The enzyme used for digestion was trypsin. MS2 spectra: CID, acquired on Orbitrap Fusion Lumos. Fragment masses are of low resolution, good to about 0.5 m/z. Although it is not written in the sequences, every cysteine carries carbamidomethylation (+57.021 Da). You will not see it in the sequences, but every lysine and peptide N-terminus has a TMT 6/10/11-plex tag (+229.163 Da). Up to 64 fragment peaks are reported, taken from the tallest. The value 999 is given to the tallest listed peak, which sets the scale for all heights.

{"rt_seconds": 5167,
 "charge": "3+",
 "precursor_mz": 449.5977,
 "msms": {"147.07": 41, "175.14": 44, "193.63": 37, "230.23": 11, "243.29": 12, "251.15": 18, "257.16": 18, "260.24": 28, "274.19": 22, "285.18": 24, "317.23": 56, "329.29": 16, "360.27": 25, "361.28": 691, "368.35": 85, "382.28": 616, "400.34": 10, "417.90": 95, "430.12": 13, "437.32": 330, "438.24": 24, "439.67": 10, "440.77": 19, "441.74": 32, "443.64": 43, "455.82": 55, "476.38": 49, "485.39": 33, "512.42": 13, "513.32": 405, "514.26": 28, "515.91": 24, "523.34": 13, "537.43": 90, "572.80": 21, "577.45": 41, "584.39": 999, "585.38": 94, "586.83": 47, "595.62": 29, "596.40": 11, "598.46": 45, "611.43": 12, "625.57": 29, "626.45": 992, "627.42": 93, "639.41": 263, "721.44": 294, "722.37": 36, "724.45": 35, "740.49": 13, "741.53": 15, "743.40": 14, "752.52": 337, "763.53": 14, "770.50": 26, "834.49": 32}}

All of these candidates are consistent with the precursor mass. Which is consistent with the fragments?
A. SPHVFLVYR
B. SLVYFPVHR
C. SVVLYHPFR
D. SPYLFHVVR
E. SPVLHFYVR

E, sequence SPVLHFYVR.

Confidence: 99%
Peak labels: 584.39 (y4+); 626.45 (b4+); 361.28 (y5++); 382.28 (b5++); 513.32 (b3+); 437.32 (y3+); 721.44 (y5+); 417.90 (y6++); 585.38 (y4+ M+1); 627.42 (b4+ M+1); 537.43 (b7++); 317.23 (b1+); 455.82 (b6++); 586.83 (b8++); 175.14 (y1+); 722.37 (y5+ M+1); 485.39 (a3+); 834.49 (y6+); 514.26 (b3+ M+1); 438.24 (y3+ M+1); 515.91 (y8++); 274.19 (y2+); 763.53 (b5+)